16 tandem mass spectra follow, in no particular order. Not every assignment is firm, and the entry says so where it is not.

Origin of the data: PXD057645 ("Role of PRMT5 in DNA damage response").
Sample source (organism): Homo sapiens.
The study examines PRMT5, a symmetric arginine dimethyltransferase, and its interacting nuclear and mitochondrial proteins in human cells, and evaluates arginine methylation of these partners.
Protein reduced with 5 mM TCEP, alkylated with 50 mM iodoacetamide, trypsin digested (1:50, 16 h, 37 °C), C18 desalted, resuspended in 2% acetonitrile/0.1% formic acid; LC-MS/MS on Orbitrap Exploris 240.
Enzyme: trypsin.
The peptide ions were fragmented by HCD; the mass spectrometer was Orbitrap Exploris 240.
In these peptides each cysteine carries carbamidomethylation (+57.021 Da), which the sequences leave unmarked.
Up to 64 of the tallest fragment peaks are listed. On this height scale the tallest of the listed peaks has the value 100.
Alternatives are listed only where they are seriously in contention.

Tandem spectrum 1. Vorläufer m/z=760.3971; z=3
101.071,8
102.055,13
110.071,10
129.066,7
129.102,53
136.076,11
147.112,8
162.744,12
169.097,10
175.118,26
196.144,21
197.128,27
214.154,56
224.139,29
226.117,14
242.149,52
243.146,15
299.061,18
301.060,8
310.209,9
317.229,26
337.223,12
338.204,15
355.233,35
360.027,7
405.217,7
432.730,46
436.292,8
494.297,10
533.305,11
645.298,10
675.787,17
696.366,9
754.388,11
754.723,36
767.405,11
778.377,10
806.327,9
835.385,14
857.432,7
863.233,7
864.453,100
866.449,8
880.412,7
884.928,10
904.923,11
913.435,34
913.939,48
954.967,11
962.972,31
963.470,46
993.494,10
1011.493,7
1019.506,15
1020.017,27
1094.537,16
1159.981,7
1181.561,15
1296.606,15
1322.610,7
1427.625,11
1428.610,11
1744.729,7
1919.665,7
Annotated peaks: none made
Matches: none found
Observed mass: 2278.169 Da

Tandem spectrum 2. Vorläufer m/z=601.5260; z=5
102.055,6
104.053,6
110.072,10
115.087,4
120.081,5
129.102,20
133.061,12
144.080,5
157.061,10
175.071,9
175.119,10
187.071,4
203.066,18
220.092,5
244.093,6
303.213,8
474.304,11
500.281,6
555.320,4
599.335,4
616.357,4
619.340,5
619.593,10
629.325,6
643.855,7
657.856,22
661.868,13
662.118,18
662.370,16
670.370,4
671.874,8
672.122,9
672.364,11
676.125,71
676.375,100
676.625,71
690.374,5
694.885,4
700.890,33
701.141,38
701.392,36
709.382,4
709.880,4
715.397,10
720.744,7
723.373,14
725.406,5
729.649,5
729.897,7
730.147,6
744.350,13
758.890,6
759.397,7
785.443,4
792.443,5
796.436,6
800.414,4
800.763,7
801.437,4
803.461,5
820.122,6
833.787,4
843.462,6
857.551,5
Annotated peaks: none made
Matches: unassigned
Observed mass: 3002.594 Da

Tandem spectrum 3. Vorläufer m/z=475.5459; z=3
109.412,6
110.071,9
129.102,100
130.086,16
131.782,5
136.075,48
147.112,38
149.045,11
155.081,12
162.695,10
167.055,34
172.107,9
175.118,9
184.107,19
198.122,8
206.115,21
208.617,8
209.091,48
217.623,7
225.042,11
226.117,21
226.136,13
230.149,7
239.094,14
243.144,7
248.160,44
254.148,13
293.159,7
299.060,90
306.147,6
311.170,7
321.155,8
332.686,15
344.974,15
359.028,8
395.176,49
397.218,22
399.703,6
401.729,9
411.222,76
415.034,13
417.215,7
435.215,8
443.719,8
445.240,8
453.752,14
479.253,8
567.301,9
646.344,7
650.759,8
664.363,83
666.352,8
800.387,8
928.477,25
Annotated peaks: none made
Matches: unassigned
Observed mass: 1423.616 Da

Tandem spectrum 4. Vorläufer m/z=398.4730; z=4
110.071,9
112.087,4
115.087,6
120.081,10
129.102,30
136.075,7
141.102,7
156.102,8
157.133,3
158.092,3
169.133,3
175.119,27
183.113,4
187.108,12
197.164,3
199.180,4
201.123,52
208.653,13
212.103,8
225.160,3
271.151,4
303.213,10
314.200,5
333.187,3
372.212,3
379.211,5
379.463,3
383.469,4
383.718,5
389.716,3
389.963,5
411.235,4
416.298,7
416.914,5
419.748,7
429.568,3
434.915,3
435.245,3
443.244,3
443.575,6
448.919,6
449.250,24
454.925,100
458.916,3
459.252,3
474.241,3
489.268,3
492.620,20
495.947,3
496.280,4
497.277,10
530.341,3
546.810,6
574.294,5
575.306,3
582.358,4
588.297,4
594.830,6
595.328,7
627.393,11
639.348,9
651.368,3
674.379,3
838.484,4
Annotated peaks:
R-NH3 immonium	112.087
Y immonium	136.075
y1-NH3+	158.092
y1+	175.119
a2+	201.123
y3++	208.653
internal-NR	271.151
y2+	303.213
y3+	416.298
y9+++	416.914
y10+++	454.925
b7++	459.252
y11+++	492.620
y7++	497.277
y8++	546.810
b9++	588.297
y5+	674.379
Matches:
1) DINRVYREELKR (confidence 0.98)
PTMs: none; Share of listed intensity explained: 51%; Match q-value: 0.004; From protein: Annexin A1 (ANXA1, P04083); Observed mass: 1589.863 Da; Residues whose order the peaks leave open: Y6-R7

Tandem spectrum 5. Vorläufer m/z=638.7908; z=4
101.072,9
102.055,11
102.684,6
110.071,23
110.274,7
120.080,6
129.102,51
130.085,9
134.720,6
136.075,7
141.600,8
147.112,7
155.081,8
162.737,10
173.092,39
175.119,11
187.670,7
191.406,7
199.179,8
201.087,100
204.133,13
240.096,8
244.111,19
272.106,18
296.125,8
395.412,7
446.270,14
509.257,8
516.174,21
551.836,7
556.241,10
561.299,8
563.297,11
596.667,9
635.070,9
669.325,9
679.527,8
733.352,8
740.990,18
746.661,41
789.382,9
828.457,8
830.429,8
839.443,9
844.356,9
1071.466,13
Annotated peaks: none made
Matches: unidentified
Observed mass: 2551.134 Da

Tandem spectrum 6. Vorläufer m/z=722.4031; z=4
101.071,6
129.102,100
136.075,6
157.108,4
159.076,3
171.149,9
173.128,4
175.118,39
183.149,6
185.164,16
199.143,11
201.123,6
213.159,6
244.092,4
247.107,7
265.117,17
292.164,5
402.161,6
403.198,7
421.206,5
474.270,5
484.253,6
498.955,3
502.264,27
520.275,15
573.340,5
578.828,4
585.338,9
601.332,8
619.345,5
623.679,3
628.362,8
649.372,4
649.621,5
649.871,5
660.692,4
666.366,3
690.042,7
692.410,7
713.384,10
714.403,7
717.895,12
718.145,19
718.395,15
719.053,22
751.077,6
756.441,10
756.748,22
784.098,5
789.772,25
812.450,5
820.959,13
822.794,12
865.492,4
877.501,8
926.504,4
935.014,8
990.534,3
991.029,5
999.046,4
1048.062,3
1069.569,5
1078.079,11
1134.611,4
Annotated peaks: none made
Matches: no reliable match
Observed mass: 2885.583 Da

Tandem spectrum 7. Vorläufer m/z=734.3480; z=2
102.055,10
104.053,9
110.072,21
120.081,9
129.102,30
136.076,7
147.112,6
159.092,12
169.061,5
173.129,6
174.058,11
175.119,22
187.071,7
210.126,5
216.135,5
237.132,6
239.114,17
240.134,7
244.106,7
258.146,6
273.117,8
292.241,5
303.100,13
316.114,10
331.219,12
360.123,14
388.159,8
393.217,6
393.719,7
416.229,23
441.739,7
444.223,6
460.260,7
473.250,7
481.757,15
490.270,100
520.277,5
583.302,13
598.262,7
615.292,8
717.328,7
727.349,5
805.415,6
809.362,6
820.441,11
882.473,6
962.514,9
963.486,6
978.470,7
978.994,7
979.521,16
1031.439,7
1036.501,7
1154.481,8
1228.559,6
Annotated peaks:
E immonium	102.055
M immonium	104.053
internal-EG-H2O	169.061
b1+	174.058
y1+	175.119
internal-EG	187.071
b2+	303.100
internal-EGE	316.114
y2+	331.219
b3+	360.123
y6++	393.217
y7++	441.739
y3+	460.260
y8-NH3++	481.757
y8++	490.270
internal-PPPVE	520.277
y10++	583.302
y7+	882.473
y8-NH3+	962.514
y8+	979.521
Matches:
1) [Acetyl]-MEGEPPPVEERR (confidence 0.98)
PTMs: acetylation on the N-terminus; Share of listed intensity explained: 49%; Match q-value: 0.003; From protein: U11/U12 small nuclear ribonucleoprotein 48 kDa protein (SNRNP48, Q6IEG0); Observed mass: 1466.681 Da; Residues whose order the peaks leave open: P7-E9

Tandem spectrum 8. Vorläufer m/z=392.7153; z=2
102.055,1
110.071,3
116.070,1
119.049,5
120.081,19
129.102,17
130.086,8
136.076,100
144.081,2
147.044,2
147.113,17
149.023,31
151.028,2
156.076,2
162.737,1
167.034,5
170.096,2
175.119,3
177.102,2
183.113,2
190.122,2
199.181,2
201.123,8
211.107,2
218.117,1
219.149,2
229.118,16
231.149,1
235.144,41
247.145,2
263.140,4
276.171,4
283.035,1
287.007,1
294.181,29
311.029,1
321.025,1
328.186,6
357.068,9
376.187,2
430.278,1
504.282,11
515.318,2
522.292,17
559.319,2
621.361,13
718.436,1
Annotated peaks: none made
Matches: not identified
Observed mass: 783.416 Da

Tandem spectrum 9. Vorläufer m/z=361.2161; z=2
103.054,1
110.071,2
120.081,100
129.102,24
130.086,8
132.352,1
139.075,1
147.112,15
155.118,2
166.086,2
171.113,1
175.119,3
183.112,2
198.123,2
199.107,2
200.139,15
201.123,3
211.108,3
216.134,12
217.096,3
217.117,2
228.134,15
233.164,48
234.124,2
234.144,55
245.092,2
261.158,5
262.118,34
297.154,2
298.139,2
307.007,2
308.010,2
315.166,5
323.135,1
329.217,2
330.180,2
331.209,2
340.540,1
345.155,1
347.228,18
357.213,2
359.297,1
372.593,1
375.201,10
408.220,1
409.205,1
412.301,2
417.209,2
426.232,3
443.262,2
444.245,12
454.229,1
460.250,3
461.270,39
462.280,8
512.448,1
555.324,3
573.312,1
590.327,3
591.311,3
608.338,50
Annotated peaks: none made
Matches: none found
Observed mass: 720.418 Da

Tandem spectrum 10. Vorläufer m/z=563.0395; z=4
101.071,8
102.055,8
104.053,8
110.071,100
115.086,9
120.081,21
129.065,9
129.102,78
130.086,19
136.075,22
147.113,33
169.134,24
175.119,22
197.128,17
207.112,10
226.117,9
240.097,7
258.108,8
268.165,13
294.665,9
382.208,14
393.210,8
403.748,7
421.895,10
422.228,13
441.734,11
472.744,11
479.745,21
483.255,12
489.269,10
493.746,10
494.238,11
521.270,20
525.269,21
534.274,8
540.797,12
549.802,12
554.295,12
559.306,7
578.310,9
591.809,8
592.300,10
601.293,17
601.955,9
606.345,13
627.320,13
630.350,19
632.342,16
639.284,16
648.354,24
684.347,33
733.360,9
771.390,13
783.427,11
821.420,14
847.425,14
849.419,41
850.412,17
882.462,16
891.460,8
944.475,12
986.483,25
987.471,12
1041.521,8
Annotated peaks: none made
Matches: no peptide assigned
Observed mass: 2248.129 Da

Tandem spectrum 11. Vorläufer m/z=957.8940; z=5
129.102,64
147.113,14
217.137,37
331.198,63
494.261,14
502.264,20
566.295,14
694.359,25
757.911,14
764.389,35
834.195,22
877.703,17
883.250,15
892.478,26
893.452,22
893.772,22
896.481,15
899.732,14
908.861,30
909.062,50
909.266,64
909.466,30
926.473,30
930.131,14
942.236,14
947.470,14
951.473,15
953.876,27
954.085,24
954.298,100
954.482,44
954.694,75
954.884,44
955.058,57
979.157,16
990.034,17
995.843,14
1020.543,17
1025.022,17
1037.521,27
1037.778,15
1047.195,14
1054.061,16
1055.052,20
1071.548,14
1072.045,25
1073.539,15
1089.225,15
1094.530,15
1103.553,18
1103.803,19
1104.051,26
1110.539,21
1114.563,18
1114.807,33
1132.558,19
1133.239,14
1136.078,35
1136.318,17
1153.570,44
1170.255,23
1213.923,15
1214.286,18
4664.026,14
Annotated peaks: none made
Matches: no confident match
Observed mass: 4784.434 Da

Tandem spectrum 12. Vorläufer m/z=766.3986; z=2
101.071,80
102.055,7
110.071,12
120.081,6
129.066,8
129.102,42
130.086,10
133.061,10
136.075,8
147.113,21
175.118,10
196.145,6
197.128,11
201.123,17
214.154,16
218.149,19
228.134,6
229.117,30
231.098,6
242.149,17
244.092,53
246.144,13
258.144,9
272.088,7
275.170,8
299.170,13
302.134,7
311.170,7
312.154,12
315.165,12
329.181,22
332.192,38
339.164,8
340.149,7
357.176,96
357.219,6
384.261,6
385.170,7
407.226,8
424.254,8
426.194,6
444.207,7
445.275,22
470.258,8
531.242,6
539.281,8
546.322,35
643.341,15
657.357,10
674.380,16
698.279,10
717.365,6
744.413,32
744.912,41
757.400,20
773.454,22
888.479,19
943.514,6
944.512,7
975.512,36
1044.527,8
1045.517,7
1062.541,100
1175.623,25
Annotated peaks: none made
Matches: no confident match
Observed mass: 1530.783 Da

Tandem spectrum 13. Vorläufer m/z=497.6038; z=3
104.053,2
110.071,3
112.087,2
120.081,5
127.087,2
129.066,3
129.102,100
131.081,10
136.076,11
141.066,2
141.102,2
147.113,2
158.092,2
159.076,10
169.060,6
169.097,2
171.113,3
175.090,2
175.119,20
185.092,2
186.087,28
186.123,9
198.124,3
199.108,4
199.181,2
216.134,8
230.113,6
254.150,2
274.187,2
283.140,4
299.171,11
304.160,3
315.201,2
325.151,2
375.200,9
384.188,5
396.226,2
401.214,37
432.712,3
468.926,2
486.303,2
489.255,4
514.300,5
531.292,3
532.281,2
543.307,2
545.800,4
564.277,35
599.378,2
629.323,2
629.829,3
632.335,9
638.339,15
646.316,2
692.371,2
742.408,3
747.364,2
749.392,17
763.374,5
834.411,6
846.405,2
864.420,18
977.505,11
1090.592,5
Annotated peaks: none made
Matches: unidentified
Observed mass: 1489.790 Da

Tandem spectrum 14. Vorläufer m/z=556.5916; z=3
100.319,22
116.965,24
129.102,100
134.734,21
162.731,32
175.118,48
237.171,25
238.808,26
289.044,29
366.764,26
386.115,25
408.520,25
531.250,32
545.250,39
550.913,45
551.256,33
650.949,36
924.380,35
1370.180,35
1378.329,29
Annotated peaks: none made
Matches: no confident match
Observed mass: 1666.753 Da

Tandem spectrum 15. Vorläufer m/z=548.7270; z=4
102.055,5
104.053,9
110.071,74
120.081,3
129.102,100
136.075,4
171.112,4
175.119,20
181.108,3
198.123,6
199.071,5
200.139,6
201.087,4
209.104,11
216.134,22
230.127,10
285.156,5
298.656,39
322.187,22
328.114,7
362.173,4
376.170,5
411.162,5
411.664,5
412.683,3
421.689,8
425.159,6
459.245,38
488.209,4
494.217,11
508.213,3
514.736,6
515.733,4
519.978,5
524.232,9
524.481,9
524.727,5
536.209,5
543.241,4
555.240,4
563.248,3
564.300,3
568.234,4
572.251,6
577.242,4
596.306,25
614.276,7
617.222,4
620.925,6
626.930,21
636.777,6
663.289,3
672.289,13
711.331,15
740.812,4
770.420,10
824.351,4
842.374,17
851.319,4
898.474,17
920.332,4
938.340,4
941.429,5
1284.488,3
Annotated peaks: none made
Matches: no reliable match
Observed mass: 2190.879 Da

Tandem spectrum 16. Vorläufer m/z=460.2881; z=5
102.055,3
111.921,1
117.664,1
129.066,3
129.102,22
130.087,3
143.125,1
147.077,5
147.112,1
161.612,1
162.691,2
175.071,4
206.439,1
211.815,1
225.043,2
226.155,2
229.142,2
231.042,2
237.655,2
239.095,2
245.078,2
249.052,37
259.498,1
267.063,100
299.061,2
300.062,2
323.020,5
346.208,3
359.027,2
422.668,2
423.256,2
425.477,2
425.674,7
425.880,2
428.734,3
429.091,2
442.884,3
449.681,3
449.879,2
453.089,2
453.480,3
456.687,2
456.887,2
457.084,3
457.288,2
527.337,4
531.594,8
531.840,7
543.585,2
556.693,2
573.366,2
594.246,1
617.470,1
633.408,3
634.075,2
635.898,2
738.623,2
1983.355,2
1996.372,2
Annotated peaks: none made
Matches: none found
Observed mass: 2296.404 Da